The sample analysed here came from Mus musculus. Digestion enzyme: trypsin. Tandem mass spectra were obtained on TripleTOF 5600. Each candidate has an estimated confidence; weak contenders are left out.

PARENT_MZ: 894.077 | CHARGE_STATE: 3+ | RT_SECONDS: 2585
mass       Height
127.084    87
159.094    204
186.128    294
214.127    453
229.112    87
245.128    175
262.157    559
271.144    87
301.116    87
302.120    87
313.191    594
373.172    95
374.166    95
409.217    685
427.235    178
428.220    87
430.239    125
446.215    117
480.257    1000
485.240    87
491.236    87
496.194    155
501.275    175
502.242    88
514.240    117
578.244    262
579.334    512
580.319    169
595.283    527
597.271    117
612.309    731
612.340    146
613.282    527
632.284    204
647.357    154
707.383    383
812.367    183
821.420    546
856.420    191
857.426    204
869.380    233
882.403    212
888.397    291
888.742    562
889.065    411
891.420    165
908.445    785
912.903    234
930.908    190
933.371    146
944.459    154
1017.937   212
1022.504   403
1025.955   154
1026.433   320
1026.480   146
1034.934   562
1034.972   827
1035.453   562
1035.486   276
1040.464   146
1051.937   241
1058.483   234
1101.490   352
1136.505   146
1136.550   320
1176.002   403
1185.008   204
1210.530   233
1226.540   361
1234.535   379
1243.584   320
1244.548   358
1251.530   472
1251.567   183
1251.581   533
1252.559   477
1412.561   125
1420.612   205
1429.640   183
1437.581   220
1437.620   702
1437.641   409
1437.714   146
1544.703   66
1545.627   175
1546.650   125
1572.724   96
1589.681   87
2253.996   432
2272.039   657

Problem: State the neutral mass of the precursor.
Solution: 2679.209 Da, calculated as (m/z − 1.00728) × 3.

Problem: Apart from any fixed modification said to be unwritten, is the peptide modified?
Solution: None to report.

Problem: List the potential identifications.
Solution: NVVNGQPFSNWWDNNSNQVAFSR
Probability: 99%

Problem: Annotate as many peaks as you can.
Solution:
  159.094 immonium W
  245.128 y_2-17
  313.191 b_3
  409.217 y_3
  427.235 b_4
  446.215 y_8-17^2
  480.257 y_4
  579.334 y_5
  595.283 b_6-17
  612.309 b_6
  632.284 PFSNW internal
  707.383 y_6
  812.367 y_13^2
  821.420 y_7
  856.420 b_8
  857.426 b_8 isotope
  869.380 y_14^2
  888.397 precursor-17^3
  891.420 y_8-17
  908.445 y_8
  912.903 y_15^2
  1022.504 y_9
  1025.955 y_17-18^2
  1034.972 y_17^2
  1040.464 b_10-17
  1136.550 y_10
  1176.002 y_20-17^2
  1226.540 b_11-17
  1234.535 y_11-17
  1243.584 b_11
  1251.567 y_11
  1420.612 y_12-17
  1429.640 b_12
  1437.641 y_12
  1544.703 b_13
  2253.996 y_19
  2272.039 b_20